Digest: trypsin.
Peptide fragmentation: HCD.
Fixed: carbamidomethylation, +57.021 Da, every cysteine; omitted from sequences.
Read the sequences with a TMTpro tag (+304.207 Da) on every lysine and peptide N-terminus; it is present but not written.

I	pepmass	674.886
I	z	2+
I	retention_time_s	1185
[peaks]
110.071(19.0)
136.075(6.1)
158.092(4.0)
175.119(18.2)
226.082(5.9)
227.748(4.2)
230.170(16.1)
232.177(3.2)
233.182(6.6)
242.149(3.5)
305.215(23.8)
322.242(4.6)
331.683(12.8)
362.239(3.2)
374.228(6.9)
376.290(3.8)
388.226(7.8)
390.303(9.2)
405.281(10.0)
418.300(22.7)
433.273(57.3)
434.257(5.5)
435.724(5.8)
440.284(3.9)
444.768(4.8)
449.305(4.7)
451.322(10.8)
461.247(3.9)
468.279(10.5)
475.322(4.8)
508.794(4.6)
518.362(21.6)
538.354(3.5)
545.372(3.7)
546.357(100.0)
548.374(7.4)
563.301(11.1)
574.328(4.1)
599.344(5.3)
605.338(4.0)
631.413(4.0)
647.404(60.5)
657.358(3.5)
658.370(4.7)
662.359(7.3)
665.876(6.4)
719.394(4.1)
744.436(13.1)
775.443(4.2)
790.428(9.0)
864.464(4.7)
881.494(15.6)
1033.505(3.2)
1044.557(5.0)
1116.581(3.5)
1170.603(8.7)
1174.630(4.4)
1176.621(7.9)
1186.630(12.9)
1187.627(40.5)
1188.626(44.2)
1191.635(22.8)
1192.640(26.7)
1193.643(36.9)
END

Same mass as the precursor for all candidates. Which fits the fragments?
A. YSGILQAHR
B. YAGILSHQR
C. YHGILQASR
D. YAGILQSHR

Option: C; peptide: YHGILQASR. b and y ions matched in the spectrum: 3 for A, 3 for B, 12 for C and 3 for D.

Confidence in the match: high
Fragment ions: imm(H) 110.071; imm(Y) 136.075; y1-NH3 158.092; y1 175.119; whole tag 305.215; b4 2+ 388.226; a1 440.284; b5 2+ 444.768; y4 461.247; b1 468.279; b6 2+ 508.794; y5 574.328; b2 605.338; b3 662.359; precursor-H2O 2+ 665.876; y7 744.436; b4 775.443; y8-NH3 864.464; y8 881.494